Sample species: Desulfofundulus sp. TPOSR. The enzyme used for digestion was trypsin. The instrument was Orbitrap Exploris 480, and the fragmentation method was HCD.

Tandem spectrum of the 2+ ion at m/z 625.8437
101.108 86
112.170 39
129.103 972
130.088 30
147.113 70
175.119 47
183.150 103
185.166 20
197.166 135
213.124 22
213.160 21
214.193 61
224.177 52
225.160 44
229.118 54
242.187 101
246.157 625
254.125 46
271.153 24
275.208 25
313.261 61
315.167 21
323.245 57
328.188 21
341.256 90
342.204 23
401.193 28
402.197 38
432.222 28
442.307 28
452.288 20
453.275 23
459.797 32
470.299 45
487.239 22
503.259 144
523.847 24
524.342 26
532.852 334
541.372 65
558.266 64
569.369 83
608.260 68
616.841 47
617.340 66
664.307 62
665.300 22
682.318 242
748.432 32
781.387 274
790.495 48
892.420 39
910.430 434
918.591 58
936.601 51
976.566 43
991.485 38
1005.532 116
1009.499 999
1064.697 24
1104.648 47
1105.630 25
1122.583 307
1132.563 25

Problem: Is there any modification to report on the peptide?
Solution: The answer is no.

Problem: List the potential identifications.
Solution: KIVEVYASDAR
P(correct): 98%
Other possibilities: none close

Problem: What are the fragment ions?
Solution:
a1 101.108
y1 175.119
internal-IV-28 185.166
internal-IV 213.160
a2 214.193
b2-18 224.177
b2-17 225.160
internal-VE 229.118
b2 242.187
y2 246.157
a3 313.261
b3-18 323.245
internal-VEV 328.188
b3 341.256
internal-IVE 342.204
a4 442.307
b4-18 452.288
b4-17 453.275
b4 470.299
a5 541.372
b5 569.369
prec-18^2 616.841
prec-18^2+i 617.340
y6-18 664.307
y6 682.318
y7 781.387
y8-18 892.420
y8 910.430
y9-18 991.485
b9 1005.532
y9 1009.499
y10 1122.583

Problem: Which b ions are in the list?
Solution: b2, b3, b4, b5 and b9.

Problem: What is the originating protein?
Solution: Dissimilatory sulfite reductase beta subunit (SAMN02745219_00873, A0A1M6DA33, Desulfofundulus thermosubterraneus), residues 322 to 332.

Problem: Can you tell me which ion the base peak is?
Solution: The peak at m/z 1009.499 comes from y9, that is, the last 9 residues (VEVYASDAR), charge 1+.